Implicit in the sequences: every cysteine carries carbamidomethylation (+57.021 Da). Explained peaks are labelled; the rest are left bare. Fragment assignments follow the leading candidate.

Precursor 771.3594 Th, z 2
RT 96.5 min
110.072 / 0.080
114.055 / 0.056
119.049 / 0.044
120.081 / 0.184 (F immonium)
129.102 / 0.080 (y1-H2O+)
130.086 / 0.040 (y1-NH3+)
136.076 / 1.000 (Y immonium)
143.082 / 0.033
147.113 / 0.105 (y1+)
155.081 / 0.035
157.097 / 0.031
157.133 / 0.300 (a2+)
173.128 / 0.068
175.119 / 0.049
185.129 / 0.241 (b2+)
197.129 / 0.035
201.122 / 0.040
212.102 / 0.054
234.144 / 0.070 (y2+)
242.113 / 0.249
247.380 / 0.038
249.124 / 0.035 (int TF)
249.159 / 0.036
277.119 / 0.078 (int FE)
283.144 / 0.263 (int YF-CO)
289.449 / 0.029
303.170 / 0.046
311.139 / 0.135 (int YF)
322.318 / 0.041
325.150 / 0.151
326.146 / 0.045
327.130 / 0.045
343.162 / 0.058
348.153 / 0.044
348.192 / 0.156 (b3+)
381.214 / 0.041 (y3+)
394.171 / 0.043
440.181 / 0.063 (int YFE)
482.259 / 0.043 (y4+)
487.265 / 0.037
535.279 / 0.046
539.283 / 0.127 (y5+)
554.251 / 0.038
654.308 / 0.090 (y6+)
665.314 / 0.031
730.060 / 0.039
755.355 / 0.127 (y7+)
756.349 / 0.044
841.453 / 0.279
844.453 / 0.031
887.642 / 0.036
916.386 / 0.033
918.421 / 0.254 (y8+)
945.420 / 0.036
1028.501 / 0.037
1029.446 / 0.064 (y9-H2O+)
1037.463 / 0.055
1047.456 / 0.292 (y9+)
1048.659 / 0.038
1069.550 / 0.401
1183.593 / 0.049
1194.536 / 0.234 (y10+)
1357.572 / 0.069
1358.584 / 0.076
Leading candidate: ALYFEYTDGTFSK
Chance of being right: 0.99
Molecular formula: C73H100N14O23
Precursor mass error: -2.8 ppm
Intensity explained: 60%
Bonds covered: 11 of 12
Species: Mus musculus
Neutral mass: 1540.704 Da
Residues the ladder does not order: A1-L2

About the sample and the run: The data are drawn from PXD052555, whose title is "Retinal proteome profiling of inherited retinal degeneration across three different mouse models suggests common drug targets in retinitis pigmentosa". The sample under study is from Mus musculus. Sample conditions: material: retina; genotype: wild type; health: healthy; time: postnatal day 38; setting: dark rearing to postnatal day 28, then cyclic light rearing for 9 days; sex: male. Protease: trypsin. MS2 spectra: HCD, acquired on Q Exactive.